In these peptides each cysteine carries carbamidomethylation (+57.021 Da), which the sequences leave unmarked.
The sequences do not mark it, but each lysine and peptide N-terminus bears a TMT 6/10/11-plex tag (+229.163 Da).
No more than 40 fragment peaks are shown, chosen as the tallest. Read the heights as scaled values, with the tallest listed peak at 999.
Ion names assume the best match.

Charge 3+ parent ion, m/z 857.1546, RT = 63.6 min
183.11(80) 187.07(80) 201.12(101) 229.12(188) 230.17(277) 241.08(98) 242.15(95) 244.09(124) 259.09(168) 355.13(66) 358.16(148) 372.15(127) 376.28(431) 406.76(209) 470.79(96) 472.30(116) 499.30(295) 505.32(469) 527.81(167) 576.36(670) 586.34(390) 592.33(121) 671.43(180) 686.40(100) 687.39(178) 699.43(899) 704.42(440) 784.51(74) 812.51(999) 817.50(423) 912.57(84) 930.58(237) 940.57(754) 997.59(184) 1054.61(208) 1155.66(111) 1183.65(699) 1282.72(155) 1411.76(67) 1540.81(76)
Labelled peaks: int(GE) (187.07), int(EV-CO) (201.12), int(EV) (229.12), intact tag (230.17), int(EE-H2O) (241.08), int(LQ) (242.15), int(EN) (244.09), int(EE) (259.09), int(EVE) (358.16), int(QGGE) (372.15), y1 (376.28), b2 (472.30), y2 (505.32), y3 (576.36), b3 (586.34), a4 (671.43), y4-H2O (686.40), y4-NH3 (687.39), b4 (699.43), y4 (704.42), a5 (784.51), b5 (812.51), y5 (817.50), y6-H2O (912.57), y6 (930.58), b6 (940.57), b7 (997.59), b8 (1054.61), a9 (1155.66), b9 (1183.65), b10 (1282.72), b11 (1411.76), b12 (1540.81)
Peptide candidates:
1) LENLLQGGEVEEVILQAEK, firm
Modified residues: only the fixed ones
Elemental formula: C108[13C]8H195N25[15N]2O37
Theoretical neutral mass: 2568.4416 Da
Precursor error: +0.1 ppm
Intensity explained: 90%
Bonds covered: 17 of 18
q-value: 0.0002
Order taken from the database: L1-E2

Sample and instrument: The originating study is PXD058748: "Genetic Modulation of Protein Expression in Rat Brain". The sample analysed here came from Rattus norvegicus. Conditions of this sample: material: whole brain. Proteolysis: trypsin. The instrument was Orbitrap Fusion, and the fragmentation method was HCD.